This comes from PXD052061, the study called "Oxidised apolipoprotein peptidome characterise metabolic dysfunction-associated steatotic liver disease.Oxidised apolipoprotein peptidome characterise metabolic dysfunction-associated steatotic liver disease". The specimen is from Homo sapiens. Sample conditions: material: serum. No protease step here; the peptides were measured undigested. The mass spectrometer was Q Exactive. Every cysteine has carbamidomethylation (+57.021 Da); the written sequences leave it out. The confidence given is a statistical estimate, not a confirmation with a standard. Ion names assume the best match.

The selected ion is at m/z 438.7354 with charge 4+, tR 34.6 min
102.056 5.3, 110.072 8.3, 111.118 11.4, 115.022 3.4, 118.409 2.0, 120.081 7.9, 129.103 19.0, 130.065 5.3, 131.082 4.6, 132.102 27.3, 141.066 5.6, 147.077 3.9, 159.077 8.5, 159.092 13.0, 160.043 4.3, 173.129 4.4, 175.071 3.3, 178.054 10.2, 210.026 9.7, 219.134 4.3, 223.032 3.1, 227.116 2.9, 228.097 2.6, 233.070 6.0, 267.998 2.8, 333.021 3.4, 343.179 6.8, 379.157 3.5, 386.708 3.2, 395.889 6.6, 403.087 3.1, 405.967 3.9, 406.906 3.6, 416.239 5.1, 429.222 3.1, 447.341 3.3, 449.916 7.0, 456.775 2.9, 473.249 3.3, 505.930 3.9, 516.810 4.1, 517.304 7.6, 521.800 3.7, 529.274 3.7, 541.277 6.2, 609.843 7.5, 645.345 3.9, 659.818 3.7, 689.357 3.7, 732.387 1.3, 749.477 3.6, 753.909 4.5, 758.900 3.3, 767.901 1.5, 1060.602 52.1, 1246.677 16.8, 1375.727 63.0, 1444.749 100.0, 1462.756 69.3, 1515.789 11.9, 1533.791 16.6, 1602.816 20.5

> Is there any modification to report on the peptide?
The answer is no.

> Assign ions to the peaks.
132.10 (y1 +L) | 219.13 (y2 +S) | 175.07 (b2 +SS) | 517.30 (b5 +KIT) | 1060.60 (b9) | 1246.68 (b10 +W) | 1375.73 (b11 +E) | 1462.76 (b12 +S) | 1533.79 (b13 +A) | 541.28 (y9-NH3(2+)) | 521.80 (b9-H2O(2+)) | 1444.75 (b12-H2O) | 1515.79 (b13-H2O) | 1602.82 (b14-H2O) | 147.08 (a2) | 131.08 (SA-CO internal) | 141.07 (SA-H2O internal) | 159.08 (SA internal) | 102.06 (imm. E) | 110.07 (imm. H) | 159.09 (imm. W)

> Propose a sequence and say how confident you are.
- SSKITHRIHWESASL - 99%

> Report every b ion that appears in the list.
b2, b5, b9, b10, b11, b12 and b13.